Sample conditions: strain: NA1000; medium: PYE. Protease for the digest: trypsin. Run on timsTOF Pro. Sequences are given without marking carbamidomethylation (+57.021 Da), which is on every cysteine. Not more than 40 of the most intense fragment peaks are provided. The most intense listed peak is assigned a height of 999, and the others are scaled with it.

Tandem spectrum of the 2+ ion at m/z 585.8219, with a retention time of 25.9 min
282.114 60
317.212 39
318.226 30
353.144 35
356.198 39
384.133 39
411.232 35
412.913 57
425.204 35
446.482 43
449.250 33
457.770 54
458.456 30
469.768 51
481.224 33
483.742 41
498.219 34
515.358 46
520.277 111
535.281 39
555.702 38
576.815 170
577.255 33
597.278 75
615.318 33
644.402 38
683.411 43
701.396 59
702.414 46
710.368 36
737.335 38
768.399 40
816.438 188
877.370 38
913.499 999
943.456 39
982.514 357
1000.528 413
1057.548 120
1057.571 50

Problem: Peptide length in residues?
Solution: 12 residues.

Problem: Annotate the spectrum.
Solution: y(3)+ at 317.212 | internal PDGEV at 498.219 | y(5)+ at 515.358 | y(11)-H2O++ at 520.277 | p-H2O++ at 576.815 | y(6)+ at 644.402 | y(7)-H2O+ at 683.411 | b(8)-H2O+ at 737.335 | y(8)+ at 816.438 | y(9)+ at 913.499 | y(10)-H2O+ at 982.514 | y(10)+ at 1000.528 | y(11)+ at 1057.548

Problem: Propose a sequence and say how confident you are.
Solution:
- LGSPDGEVVLGK (confidence 99%)